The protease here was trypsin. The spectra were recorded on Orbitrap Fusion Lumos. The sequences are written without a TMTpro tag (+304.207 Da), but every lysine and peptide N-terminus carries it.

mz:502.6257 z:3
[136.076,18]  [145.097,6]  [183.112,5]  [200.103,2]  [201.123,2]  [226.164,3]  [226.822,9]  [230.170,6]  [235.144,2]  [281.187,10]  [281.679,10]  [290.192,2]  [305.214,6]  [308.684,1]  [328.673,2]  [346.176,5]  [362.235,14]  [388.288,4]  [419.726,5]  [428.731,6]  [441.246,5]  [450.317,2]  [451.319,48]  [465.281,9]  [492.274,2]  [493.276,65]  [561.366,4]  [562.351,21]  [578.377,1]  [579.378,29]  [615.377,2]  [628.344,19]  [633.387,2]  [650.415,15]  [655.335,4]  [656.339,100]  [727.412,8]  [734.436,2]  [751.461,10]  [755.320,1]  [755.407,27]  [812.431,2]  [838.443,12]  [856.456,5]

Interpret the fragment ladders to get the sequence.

The precursor m/z of 502.6257 at charge 3+ translates to a neutral mass of 1504.855 Da.

From a start of water plus a proton (19.018), the y ions read from the C-terminal end:
y1 451.319: +432.301 = K(+304.21)
y2 579.378: +128.059 = Q
y3 650.415: +71.037 = A
y4 751.461: +101.046 = T
From: last y ion; to: whole peptide (MH+); difference: 754.40 = a gap, left open

Here is the b series, read from the N-terminus and starting from a proton (1.007):
b1 362.235: +361.228 = G with the terminal +304.21
b2 493.276: +131.041 = M
b3 656.339: +163.063 = Y
b4 755.407: +99.068 = V
b5 856.456: +101.049 = T
Spacing between the final b ion and MH+ minus water: 631.40 = a gap, left open

So the match is GMYVTAQK, and its mass works out to 1504.857 Da.

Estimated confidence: very high
Peaks accounted for: 656.339 -> b3 | 493.276 -> b2 | 451.319 -> y1 | 579.378 -> y2 | 755.407 -> b4 | 562.351 -> y2-NH3 | 628.344 -> a3 | 136.076 -> Imm-Y | 650.415 -> y3 | 362.235 -> b1 | 838.443 -> b5-H2O | 751.461 -> y4 | 281.679 -> y2-NH3++ | 465.281 -> a2 | 727.412 -> a4 | 305.214 -> cleaved tag | 856.456 -> b5 | 183.112 -> internal VT-H2O | 561.366 -> y2-H2O | 226.164 -> y1++ | 290.192 -> y2++ | 201.123 -> internal VT | 734.436 -> y4-NH3 | 200.103 -> internal AQ | 633.387 -> y3-NH3